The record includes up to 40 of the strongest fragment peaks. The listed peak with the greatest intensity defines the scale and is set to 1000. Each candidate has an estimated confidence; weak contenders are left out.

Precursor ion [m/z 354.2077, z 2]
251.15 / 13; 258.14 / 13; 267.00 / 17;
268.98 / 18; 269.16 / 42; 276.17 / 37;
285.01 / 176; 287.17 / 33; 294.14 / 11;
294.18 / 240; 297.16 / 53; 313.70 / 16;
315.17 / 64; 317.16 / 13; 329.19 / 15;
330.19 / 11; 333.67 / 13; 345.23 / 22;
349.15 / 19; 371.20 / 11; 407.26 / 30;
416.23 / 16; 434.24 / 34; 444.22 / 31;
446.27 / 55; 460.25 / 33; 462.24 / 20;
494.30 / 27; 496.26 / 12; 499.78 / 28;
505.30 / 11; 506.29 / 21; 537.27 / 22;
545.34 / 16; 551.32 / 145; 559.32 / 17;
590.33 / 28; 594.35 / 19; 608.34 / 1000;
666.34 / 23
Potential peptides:
  VGGSIFK (secure)
Theoretical neutral mass: 706.4014 Da
Precursor mass error: -0.7 ppm
Matched intensity: 65%
Bond coverage: 5 of 6
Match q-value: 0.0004
From protein: diguanylate cyclase (MXAN_1525, Q1DC46)
Position in protein: 169-175
Fragment ions:
251.15 / 13 ?; 258.14 / 13 internal GSI; 267.00 / 17 ?;
268.98 / 18 ?; 269.16 / 42 ?; 276.17 / 37 y2-H2O;
285.01 / 176 ?; 287.17 / 33 ?; 294.14 / 11 ?;
294.18 / 240 y2; 297.16 / 53 ?; 313.70 / 16 ?;
315.17 / 64 internal GGSI; 317.16 / 13 ?; 329.19 / 15 ?;
330.19 / 11 ?; 333.67 / 13 ?; 345.23 / 22 ?;
349.15 / 19 ?; 371.20 / 11 ?; 407.26 / 30 y3;
416.23 / 16 ?; 434.24 / 34 ?; 444.22 / 31 ?;
446.27 / 55 ?; 460.25 / 33 ?; 462.24 / 20 ?;
494.30 / 27 y4; 496.26 / 12 ?; 499.78 / 28 ?;
505.30 / 11 ?; 506.29 / 21 ?; 537.27 / 22 ?;
545.34 / 16 ?; 551.32 / 145 y5; 559.32 / 17 ?;
590.33 / 28 y6-H2O; 594.35 / 19 ?; 608.34 / 1000 y6;
666.34 / 23 ?

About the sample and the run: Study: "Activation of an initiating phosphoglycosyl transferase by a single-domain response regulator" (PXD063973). Sample species: Myxococcus xanthus DK 1622. The study asks how the phosphorylated single-domain response regulator EpsW activates exopolysaccharide biosynthesis in Myxococcus xanthus. It compares whole-cell proteomes of an epsW deletion mutant and wild type, and uses MiniTurbo proximity labelling (mTurbo-EpsW versus an sfGFP-mTurbo control) in wild type, difE and difD difG mutant backgrounds to find EpsW interaction partners. Experimental condition: strain: DK1622 background; material: cells. Protease for the digest: trypsin. Mass spectrometer Orbitrap Exploris 480, fragmentation HCD.